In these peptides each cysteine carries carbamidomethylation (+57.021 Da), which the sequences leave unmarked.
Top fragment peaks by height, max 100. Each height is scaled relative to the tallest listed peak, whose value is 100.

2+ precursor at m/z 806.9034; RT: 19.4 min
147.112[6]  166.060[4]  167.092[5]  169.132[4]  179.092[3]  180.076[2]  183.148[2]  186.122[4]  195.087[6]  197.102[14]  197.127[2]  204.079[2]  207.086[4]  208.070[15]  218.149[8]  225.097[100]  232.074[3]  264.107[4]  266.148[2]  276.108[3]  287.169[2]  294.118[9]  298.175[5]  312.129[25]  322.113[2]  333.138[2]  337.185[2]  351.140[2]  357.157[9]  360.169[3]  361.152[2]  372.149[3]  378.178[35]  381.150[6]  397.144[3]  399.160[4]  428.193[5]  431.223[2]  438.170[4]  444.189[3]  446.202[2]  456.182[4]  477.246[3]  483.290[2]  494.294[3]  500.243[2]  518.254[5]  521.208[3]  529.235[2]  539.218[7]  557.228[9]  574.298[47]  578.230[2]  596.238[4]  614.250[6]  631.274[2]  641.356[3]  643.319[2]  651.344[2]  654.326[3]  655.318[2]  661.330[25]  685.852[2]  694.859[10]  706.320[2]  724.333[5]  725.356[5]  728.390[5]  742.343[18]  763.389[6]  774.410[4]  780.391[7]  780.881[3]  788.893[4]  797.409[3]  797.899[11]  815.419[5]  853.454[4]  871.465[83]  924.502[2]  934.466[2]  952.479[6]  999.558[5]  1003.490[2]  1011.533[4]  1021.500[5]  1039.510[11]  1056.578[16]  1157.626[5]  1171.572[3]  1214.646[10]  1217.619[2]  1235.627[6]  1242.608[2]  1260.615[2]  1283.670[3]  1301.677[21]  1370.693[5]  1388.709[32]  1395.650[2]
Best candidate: SHSSGTGKPLSPVCAK (prob. 99%)
Calculated monoisotopic mass: 1611.8039 Da
Bonds covered: 15 of 15
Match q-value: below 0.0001
Species: Flavobacterium johnsoniae
Stretches of unproven order: none
Ion assignments: 147.112 -> y1; 218.149 -> y2; 378.178 -> y3; 477.246 -> y4; 574.298 -> y5; 661.330 -> y6; 774.410 -> y7; 871.465 -> y8; 999.558 -> y9; 1056.578 -> y10; 1157.626 -> y11; 1214.646 -> y12; 1301.677 -> y13; 651.344 -> y13^2+; 1388.709 -> y14; 694.859 -> y14^2+; 763.389 -> y15^2+; 225.097 -> b2; 312.129 -> b3; 399.160 -> b4; 456.182 -> b5; 557.228 -> b6; 614.250 -> b7; 742.343 -> b8; 952.479 -> b10; 1039.510 -> b11; 1235.627 -> b13; 1395.650 -> b14; 360.169 -> y3-H2O; 361.152 -> y3-NH3; 643.319 -> y6-H2O; 853.454 -> y8-H2O; 1283.670 -> y13-H2O; 1370.693 -> y14-H2O; 685.852 -> y14-H2O^2+; 207.086 -> b2-H2O; 294.118 -> b3-H2O; 381.150 -> b4-H2O; 438.170 -> b5-H2O; 539.218 -> b6-H2O; 596.238 -> b7-H2O; 724.333 -> b8-H2O; 934.466 -> b10-H2O; 1021.500 -> b11-H2O; 1217.619 -> b13-H2O; 197.102 -> a2; 529.235 -> a6; 797.899 -> p-H2O^2+; 169.132 -> internal PV-CO; 186.122 -> internal GK; 197.127 -> internal PV; 204.079 -> internal CA-CO; 232.074 -> internal CA; 287.169 -> internal TGK; 298.175 -> internal PLS; 333.138 -> internal SSGT; 357.157 -> internal PVC; 428.193 -> internal PVCA; 444.189 -> internal SPVC; 494.294 -> internal PLSPV; 654.326 -> internal PLSPVC

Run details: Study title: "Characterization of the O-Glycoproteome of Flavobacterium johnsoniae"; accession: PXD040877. The sample was sourced from Flavobacterium johnsoniae UW101. Recorded for this sample: strain: UW101; material: soluble fraction; extract: SDS-PAGE gel bands, trypsin digest. Digestion enzyme: trypsin. Which instrument? Orbitrap Fusion Lumos.